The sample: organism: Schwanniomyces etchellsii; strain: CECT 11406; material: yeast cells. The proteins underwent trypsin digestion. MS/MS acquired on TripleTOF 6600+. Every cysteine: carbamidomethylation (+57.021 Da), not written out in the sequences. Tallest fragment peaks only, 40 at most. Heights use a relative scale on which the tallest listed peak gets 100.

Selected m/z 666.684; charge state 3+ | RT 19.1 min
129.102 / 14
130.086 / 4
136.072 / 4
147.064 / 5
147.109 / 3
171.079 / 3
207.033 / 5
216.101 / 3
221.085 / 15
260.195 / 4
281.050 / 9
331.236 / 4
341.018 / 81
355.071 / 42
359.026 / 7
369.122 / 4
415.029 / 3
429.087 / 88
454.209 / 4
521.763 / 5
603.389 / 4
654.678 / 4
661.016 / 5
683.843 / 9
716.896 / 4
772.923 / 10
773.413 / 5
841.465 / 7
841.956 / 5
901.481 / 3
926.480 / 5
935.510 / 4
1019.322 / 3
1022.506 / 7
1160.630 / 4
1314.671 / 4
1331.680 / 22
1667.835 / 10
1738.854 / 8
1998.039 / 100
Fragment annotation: 260.20 y2 +IK | 331.24 y3 +A | 1160.63 y11 | 772.92 y14^2 +LDR | 841.47 y15^2 +H | 935.51 y17^2 +ST | 216.10 b3 +AGS | 454.21 b5 +TH | 683.84 b13^2 | 1667.84 b16 +VSD | 1738.85 b17 +A | 926.48 b18^2 +I | 129.10 y1-H2O | 130.09 y1-NH3 | 661.02 parent-NH3^3
Top hit: AGSTHLDRPVFANVSDAIK
Probability correct: 99%
Modifications: none
Elemental formula: C87H140N26O28
Cleavages seen: 9 of 18
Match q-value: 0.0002
Observed mass: 1997.030 Da